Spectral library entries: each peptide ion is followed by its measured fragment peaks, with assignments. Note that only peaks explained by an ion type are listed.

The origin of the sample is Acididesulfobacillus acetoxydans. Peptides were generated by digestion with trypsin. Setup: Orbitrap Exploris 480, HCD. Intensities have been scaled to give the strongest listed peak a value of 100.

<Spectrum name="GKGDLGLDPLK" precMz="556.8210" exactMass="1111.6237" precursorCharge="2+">
<mz>129.103 130.087 147.114 169.099 186.125 260.199 357.252 358.173 443.264 471.261 472.279 528.308 641.360 642.384 755.470 756.385 853.441 927.520</mz>
<intensity>100 15 29 9 31 7 74 11 4 9 10 8 5 24 18 38 4 80</intensity>
<label>"y1-H2O" "y1-NH3" "y1" "b2-NH3" "b2" "y2" "y3" "b4" "a5" "b5" "y4" "y10^2+" "b7" "y6" "y7" "b8" "b9" "y9"</label>
</Spectrum>
Est. probability: 0.99

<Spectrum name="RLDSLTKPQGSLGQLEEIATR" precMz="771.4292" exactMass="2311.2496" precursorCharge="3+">
<mz>175.120 226.120 230.151 283.142 330.178 347.205 370.172 385.221 456.272 460.290 472.254 483.260 511.786 520.298 540.302 548.813 583.328 583.820 585.338 589.334 592.326 639.866 640.360 648.870 658.393 668.372 677.380 686.387 701.375 718.377 732.896 740.896 749.901 765.427 765.755 789.434 797.452 813.956 814.480 831.461 862.476 927.000 941.510 959.519 964.534 983.542 1016.541 1129.628 1216.666 1273.682 1401.737 1498.800</mz>
<intensity>11 18 4 7 4 12 7 24 12 18 4 4 14 6 5 6 6 8 18 18 9 9 13 18 5 13 5 44 5 32 8 6 80 26 76 5 12 8 100 30 8 12 4 17 13 6 79 23 16 37 9 18</intensity>
<label>"y1" "int(PQ)" "int(TK)" "int(PQG)" "y3-NH3" "y3" "int(PQGS)" "b3" "b8^2+" "y4" "b4" "int(PQGSL)" "b9-NH3^2+" "b9^2+" "b10-NH3^2+" "b10^2+" "b11-H2O^2+" "b11-NH3^2+" "b5" "y5" "b11^2+" "b12-H2O^2+" "b12-NH3^2+" "b12^2+" "a6" "b6-H2O" "b13^2+" "b6" "y13^2+" "y6" "b14-NH3^2+" "y14-H2O^2+" "y14^2+" "precursor-H2O^3+" "precursor-NH3^3+" "b15-NH3^2+" "b7-NH3" "y15^2+" "b7" "y7" "b16^2+" "b17^2+" "y8-H2O" "y8" "y18^2+" "b18^2+" "y9" "y10" "y11" "y12" "y13" "y14"</label>
</Spectrum>
Est. probability: 0.99

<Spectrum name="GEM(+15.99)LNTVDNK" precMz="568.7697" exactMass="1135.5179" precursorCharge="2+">
<mz>129.102 130.086 147.114 159.078 187.072 244.129 261.157 316.099 334.106 376.185 475.256 576.299 673.315 690.344 803.428 812.380 950.462</mz>
<intensity>86 17 24 45 46 16 74 16 76 56 24 48 21 100 86 53 20</intensity>
<label>"y1-H2O" "y1-NH3" "y1" "a2" "b2" "y2-NH3" "y2" "b3-H2O" "b3" "y3" "y4" "y5" "y6-NH3" "y6" "y7" "b8-CH4SO" "y8"</label>
</Spectrum>
Est. probability: 0.99